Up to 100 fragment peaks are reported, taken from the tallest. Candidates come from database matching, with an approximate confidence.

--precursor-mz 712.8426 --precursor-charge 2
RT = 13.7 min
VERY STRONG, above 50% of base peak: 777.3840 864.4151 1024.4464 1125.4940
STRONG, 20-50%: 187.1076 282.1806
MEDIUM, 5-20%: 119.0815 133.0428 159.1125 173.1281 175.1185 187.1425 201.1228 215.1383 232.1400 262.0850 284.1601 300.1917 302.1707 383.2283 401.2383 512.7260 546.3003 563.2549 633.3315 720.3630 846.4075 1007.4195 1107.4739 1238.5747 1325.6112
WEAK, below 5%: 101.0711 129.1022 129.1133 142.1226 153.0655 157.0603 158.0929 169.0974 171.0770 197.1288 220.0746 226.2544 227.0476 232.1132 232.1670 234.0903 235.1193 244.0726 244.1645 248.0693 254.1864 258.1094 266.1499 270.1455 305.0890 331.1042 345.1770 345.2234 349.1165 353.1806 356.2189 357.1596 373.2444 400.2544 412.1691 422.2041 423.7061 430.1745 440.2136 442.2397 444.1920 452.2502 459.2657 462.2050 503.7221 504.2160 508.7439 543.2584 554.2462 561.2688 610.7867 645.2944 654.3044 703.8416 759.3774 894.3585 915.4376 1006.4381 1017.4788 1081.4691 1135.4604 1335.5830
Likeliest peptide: VSITC[+57.0215]SGSSSNIGR (99%)
Elemental formula: C55H97N19O23S
Calculated mass: 1423.6725 Da
Matched intensity: 90%
Backbone bonds with an ion: 13 of 13
Precursor neutral mass: 1423.671 Da
Peak assignments:
ion	m/z
imm. R	129.1133
imm. C(cam)	133.0428
y1-NH3	158.0929
a2	159.1125
b2-H2O	169.0974
int. SI-CO	173.1281
y1	175.1185
b2	187.1076
int. IT-CO	187.1425
int. IT-H2O	197.1288
int. SI	201.1228
int. IT	215.1383
int. C[+57.0215]S-CO	220.0746
y2	232.1400
int. TC[+57.0215]-CO	234.0903
int. TC[+57.0215]-H2O	244.0726
int. C[+57.0215]S	248.0693
int. TC[+57.0215]	262.0850
b3-H2O	282.1806
int. SIT-H2O	284.1601
b3	300.1917
int. SIT	302.1707
int. C[+57.0215]SG	305.0890
int. TC[+57.0215]S-H2O	331.1042
y3	345.2234
int. TC[+57.0215]S	349.1165
a4	373.2444
b4-H2O	383.2283
b4	401.2383
y9-H2O 2+	423.7061
y4-NH3	442.2397
y4	459.2657
y10-H2O 2+	503.7221
y10-NH3 2+	504.2160
y10 2+	512.7260
b5-H2O	543.2584
y5	546.3003
y11-H2O 2+	554.2462
b5	561.2688
y11 2+	563.2549
y12-H2O 2+	610.7867
y6	633.3315
y13-H2O 2+	654.3044
precursor-H2O 2+	703.8416
y7	720.3630
y8-H2O	759.3774
y8	777.3840
y9-H2O	846.4075
y9	864.4151
y10-H2O	1006.4381
y10-NH3	1007.4195
y10	1024.4464
y11-H2O	1107.4739
y11	1125.4940
y12	1238.5747
y13	1325.6112

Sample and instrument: Digestion was done with trypsin. The mass spectrometer was Orbitrap Exploris 480.